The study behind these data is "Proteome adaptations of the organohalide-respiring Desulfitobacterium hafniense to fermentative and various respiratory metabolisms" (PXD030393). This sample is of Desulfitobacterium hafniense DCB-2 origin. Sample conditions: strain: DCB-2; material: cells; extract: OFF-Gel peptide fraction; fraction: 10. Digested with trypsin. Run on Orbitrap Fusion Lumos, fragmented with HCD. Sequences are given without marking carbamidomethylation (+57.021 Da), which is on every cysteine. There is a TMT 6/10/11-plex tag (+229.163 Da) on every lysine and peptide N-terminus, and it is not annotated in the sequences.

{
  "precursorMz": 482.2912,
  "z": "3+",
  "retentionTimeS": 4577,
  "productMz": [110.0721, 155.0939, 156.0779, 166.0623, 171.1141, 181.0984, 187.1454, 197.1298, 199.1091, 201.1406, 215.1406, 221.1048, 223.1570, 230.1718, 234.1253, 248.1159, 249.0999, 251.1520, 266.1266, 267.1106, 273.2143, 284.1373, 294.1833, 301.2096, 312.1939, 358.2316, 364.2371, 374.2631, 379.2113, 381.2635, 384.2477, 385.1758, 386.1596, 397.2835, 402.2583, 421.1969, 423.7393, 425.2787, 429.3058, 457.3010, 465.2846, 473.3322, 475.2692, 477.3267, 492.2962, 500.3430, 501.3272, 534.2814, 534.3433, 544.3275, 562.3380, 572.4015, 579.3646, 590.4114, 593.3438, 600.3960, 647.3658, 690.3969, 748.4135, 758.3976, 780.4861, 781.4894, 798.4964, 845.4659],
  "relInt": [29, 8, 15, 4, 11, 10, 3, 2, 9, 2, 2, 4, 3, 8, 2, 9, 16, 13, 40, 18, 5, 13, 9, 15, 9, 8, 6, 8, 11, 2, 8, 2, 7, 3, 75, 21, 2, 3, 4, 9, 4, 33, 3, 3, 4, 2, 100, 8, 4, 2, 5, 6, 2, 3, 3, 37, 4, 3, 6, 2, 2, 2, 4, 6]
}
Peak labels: 110.0721 (H immonium); 156.0779 (y1); 171.1141 (int(PT-CO)); 181.0984 (int(PT-H2O)); 187.1454 (int(TI-CO)); 197.1298 (int(VP)); 199.1091 (int(PT)); 215.1406 (int(TI)); 223.1570 (int(IH-CO)); 230.1718 (intact tag); 251.1520 (int(IH)); 266.1266 (y2-H2O); 267.1106 (y2-NH3); 273.2143 (a1); 284.1373 (y2); 294.1833 (int(PTI-H2O)); 301.2096 (b1); 312.1939 (int(PTI)); 364.2371 (int(IIH)); 374.2631 (a2); 379.2113 (int(IHQ)); 384.2477 (b2-H2O); 402.2583 (b2); 421.1969 (y3); 425.2787 (int(PTII)); 465.2846 (int(TIIH)); 473.3322 (a3); 492.2962 (int(IIHQ)); 501.3272 (b3); 534.2814 (y4); 562.3380 (int(PTIIH)); 572.4015 (a4); 600.3960 (b4); 647.3658 (y5); 690.3969 (int(PTIIHQ)); 748.4135 (y6); 780.4861 (b6-H2O); 798.4964 (b6); 845.4659 (y7)
Best candidate: ATVVPTIIHQH
Posterior probability: 99%
Molecular formula: C63[13C]4H110N17[15N]O17; Share of listed intensity explained: 84%; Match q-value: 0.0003; From protein: DEAD/DEAH box helicase domain protein (Dhaf_2927, B8FYM7); Organism: Desulfitobacterium hafniense; Observed mass: 1443.852 Da; Peptide ends: one end was not made by the enzyme